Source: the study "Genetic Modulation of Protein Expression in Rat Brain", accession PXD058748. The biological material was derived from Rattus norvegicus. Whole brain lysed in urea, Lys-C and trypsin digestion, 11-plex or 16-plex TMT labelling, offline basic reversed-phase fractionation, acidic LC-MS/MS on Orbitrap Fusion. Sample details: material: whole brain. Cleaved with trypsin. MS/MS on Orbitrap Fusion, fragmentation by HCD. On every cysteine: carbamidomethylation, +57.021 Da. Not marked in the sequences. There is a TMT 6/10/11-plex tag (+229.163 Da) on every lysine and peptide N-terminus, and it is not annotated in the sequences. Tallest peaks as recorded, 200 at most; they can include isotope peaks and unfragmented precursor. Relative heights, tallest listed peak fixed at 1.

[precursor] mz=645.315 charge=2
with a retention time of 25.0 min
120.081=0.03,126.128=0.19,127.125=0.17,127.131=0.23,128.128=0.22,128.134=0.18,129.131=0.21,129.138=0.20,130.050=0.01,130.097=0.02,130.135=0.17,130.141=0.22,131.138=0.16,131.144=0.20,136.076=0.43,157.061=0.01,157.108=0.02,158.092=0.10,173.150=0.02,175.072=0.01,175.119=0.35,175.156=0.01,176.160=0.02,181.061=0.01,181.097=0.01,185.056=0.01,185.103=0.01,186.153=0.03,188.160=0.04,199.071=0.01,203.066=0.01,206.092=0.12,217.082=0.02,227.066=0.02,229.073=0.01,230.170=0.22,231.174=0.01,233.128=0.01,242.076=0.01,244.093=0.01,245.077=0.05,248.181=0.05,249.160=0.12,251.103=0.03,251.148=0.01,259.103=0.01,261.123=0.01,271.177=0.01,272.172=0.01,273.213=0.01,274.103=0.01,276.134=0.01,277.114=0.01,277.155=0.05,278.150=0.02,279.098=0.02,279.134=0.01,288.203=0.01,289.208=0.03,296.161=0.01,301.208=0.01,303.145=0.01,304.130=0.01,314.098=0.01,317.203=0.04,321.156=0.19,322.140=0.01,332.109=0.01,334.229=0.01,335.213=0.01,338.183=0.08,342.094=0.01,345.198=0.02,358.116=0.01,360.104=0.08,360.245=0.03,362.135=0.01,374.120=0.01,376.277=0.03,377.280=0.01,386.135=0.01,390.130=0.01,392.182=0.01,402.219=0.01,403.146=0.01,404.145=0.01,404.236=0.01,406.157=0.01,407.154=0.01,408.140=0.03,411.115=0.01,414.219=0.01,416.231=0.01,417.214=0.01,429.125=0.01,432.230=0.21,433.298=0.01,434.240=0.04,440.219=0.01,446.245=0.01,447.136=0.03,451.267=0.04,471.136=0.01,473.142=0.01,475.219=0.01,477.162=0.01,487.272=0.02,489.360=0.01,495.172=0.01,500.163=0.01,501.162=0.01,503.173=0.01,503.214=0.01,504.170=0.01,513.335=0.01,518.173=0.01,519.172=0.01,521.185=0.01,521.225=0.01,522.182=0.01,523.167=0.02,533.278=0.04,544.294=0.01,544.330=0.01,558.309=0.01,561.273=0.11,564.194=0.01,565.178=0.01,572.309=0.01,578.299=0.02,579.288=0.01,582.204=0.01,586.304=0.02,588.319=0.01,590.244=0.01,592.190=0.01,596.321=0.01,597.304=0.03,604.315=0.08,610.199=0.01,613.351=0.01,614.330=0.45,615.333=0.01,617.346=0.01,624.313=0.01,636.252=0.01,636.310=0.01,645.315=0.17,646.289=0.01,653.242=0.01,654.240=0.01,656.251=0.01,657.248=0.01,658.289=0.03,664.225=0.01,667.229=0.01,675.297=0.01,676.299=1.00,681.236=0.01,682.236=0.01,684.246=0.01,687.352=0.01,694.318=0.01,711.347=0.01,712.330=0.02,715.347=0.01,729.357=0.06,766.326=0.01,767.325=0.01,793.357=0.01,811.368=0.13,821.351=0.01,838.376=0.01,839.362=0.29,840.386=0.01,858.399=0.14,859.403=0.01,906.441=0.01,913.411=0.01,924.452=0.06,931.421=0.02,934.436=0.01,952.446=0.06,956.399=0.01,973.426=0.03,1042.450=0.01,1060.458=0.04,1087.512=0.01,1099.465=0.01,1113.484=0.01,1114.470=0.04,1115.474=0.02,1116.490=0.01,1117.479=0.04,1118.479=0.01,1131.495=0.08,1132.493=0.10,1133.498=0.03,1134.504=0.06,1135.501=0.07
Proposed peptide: SDEDYLYR (confidence 0.99)
Modifications: only the fixed ones
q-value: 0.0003
Organism: Rattus norvegicus
Stretches of unproven order: none
Explained peaks: b4 (676.299) | y4 (614.330) | immonium Y (136.076) | y1 (175.119) | b5 (839.362) | tag reporter (127.131) | tag reporter (130.141) | tag reporter (128.128) | intact tag (230.170) | b2 (432.230) | tag reporter (129.131) | tag reporter (131.144) | tag reporter (129.138) | tag reporter (126.128) | y2-17 (321.156) | tag reporter (128.134) | prec^2 (645.315) | tag reporter (130.135) | tag reporter (127.125) | tag reporter (131.138) | y6 (858.399) | a5 (811.368) | internal YL-28 (249.160) | b3 (561.273) | y1-17 (158.092) | internal DED (360.104) | y2 (338.183) | b6 (952.446) | a6 (924.452) | y5 (729.357) | internal DE (245.077) | internal YL (277.155) | y3-17 (434.240) | b1 (317.203) | y3 (451.267) | a3 (533.278) | internal EDY (408.140) | internal DY-28 (251.103) | y7 (973.426) | b4-18 (658.289) | y4-17 (597.304) | a1 (289.208) | internal DE-18 (227.066) | y5-17 (712.330) | internal DY (279.098) | internal DE-28 (217.082) | internal DEDY (523.167) | y1-18 (157.108) | b5-18 (821.351) | internal DED-18 (342.094) | y6-18 (840.386) | b2-18 (414.219) | internal DYL (392.182) | internal EDY-18 (390.130) | a2 (404.236) | y4 13C (615.333) | prec-18^2 (636.310) | internal YLY (440.219) | intact tag 13C (231.174) | y7-17 (956.399) | y5-18 (711.347) | internal EDYL (521.225) | b6-18 (934.436) | y4-18 (596.321) | y6 13C (859.403)